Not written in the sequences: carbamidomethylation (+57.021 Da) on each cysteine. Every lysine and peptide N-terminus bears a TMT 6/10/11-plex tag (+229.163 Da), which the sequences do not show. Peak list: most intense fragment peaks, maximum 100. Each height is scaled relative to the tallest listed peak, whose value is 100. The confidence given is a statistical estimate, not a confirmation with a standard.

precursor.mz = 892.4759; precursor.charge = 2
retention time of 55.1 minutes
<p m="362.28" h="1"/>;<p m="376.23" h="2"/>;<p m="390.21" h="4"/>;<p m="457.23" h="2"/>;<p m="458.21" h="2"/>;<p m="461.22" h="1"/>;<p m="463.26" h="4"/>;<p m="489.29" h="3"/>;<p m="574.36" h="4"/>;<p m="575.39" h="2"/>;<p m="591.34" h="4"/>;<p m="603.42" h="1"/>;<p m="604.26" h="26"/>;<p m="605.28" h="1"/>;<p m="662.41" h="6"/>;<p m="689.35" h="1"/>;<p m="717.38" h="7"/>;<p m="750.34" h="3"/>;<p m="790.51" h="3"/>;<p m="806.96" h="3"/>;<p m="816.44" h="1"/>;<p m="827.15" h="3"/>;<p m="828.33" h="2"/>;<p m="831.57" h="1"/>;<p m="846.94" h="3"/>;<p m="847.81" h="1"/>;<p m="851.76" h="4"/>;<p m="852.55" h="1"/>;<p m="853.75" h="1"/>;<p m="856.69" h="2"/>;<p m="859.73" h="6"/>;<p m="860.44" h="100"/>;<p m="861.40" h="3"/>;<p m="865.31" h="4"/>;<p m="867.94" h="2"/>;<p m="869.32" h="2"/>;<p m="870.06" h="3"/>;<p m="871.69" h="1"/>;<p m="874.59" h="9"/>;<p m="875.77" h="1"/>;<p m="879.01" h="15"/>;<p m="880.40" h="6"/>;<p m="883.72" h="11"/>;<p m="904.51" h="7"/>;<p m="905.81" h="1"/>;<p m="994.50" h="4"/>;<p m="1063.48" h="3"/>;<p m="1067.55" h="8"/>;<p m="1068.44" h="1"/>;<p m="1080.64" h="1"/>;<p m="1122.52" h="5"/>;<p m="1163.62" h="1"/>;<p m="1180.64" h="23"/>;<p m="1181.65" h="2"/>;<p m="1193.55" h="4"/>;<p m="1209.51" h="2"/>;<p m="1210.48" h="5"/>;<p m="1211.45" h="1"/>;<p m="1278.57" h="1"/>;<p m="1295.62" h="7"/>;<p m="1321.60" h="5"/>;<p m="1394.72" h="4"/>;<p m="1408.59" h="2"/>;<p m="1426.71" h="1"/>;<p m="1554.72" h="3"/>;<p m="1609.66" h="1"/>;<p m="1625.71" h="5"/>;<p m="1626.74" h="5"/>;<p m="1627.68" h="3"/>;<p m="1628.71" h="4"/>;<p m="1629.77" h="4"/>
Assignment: CVDLYNQAQSK 0.99
Formula: C71[13C]8H128N18[15N]2O24S; Precursor error: +1.8 ppm; Cleavages seen: 10 of 10; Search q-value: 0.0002; Protein: Growth arrest-specific protein 7 (GAS7, O60861); Protein positions: 386-396; Taxon: Homo sapiens
Fragment matches: 376.23 y1, 390.21 b1, 463.26 y2, 489.29 b2, 574.36 y3-NH3, 575.39 y3-NH3 M+1, 591.34 y3, 604.26 b3, 605.28 b3 M+1, 662.41 y4, 717.38 b4, 790.51 y5, 880.40 b5, 883.72 p-H2O^2, 904.51 y6, 994.50 b6, 1067.55 y7, 1068.44 y7 M+1, 1122.52 b7, 1180.64 y8, 1181.65 y8 M+1, 1193.55 b8, 1295.62 y9, 1321.60 b9, 1394.72 y10, 1408.59 b10

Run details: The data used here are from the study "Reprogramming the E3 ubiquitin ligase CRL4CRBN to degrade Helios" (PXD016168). Biological source: Homo sapiens. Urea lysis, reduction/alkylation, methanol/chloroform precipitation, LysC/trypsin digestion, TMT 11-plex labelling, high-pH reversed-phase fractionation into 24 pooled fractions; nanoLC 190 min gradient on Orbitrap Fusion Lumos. Experimental condition: run type: fraction series; strain: Jurkat; material: cells; health: T-cell acute lymphoblastic leukemia cell line; time: 4 hours; tmt channels: vehicle (DMSO) x3, ALV1 1 µM, ALV2 1 µM; fraction: 1. The peptides result from digestion with trypsin. Instrument = Orbitrap Fusion Lumos; fragmentation = CID. Low-resolution MS/MS; allow 0.5 m/z on fragment masses.